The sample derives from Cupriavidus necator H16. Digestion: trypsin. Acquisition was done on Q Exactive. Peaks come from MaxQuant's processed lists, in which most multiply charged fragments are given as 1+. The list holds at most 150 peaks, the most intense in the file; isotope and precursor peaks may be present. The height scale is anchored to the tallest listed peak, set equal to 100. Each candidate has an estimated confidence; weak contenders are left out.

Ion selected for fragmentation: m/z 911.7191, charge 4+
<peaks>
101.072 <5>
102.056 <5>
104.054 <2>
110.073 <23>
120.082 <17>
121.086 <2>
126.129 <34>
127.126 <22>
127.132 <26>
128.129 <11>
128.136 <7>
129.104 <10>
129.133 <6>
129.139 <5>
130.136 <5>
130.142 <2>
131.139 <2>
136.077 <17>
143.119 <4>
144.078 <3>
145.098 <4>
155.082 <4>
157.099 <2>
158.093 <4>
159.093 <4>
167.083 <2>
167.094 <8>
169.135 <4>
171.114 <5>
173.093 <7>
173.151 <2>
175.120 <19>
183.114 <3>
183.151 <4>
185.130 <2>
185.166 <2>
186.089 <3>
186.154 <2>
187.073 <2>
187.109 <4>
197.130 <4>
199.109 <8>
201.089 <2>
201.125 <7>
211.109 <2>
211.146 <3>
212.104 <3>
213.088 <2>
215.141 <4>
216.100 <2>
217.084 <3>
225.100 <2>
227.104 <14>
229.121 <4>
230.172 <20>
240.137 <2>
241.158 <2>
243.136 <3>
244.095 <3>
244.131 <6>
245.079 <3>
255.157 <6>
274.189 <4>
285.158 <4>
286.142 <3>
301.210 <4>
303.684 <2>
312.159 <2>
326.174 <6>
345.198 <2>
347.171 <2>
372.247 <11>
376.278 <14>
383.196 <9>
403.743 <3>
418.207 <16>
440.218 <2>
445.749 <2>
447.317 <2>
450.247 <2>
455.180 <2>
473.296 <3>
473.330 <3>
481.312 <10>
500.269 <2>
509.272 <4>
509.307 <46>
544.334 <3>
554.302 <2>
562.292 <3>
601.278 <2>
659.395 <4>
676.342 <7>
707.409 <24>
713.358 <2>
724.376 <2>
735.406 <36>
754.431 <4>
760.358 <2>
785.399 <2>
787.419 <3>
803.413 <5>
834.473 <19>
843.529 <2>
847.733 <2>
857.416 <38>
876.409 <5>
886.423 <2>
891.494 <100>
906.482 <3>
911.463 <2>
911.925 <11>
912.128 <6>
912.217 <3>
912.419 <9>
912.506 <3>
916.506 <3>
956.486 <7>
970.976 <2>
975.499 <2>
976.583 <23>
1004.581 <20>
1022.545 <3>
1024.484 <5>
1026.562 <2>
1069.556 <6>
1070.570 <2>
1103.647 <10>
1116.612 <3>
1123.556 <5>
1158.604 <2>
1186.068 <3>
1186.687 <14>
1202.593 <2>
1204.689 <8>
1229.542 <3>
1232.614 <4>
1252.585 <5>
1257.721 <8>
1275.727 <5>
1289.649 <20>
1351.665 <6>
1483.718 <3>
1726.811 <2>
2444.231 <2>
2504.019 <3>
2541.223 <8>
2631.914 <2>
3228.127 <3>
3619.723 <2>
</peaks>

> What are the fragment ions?
175.120 [y1 +R], 347.171 [y3 +GD], 418.207 [y4 +A], 760.358 [y8], 857.416 [y9 +P], 956.486 [y10 +V], 1069.556 [y11 +I], 1232.614 [y12 +Y], 1289.649 [y13 +G], 1483.718 [y14 +H[Carbamidomethyl]], 1726.811 [y16 +NE], 970.976 [y18^2+ +TL], 2541.223 [y24], 301.210 [b1 +[TMT6plex]-A], 372.247 [b2 +A], 509.307 [b3 +H], 255.157 [b3^2+], 303.684 [b4^2+ +P], 735.406 [b5 +E], 834.473 [b6 +V], 891.494 [b7 +G], 1004.581 [b8 +I], 1103.647 [b9 +V], 1204.689 [b10 +T], 1275.727 [b11 +A], 158.093 [y1-NH3], 1186.687 [b10-H2O], 1257.721 [b11-H2O], 481.312 [a3], 707.409 [a5], 976.583 [a8], 129.104 [int VG-CO], 143.119 [int GI-CO], 145.098 [int TA-CO], 155.082 [int PG], 157.099 [int VG], 169.135 [int VP-CO], 171.114 [int GI], 173.093 [int TA], 183.114 [int VT-H2O], 185.130 [int AI], 187.073 [int DA], 197.130 [int VP], 199.109 [int PE-CO], 201.125 [int VT], 211.109 [int EV-H2O], 215.141 [int TL], 216.100 [int NE-CO], 217.084 [int DE-CO], 227.104 [int PE], 229.121 [int EV], 244.095 [int NE], 244.131 [int TAA], 245.079 [int DE], 286.142 [int EVG], 326.174 [int PEV], 383.196 [int PEVG], 440.218 [int PGLGD], 102.056 [Imm-E], 110.073 [Imm-H], 136.077 [Imm-Y], 230.172 [tag ion], 126.129 [reporter], 127.126 [reporter], 127.132 [reporter], 128.129 [reporter], 128.136 [reporter], 129.133 [reporter], 129.139 [reporter], 130.136 [reporter], 130.142 [reporter], 131.139 [reporter]

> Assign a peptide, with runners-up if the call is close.
[TMT6plex]-AAHPEVGIVTAAIDETLNEH[Carbamidomethyl]GYIVPGLGDAGDR, fairly high, 85%

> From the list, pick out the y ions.
y1, y3, y4, y8, y9, y10, y11, y12, y13, y14, y16, y18 and y24.

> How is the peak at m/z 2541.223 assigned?
m/z 2541.223 is y24: the last 24 residues (TAAIDETLNEHGYIVPGLGDAGDR), charge 1+.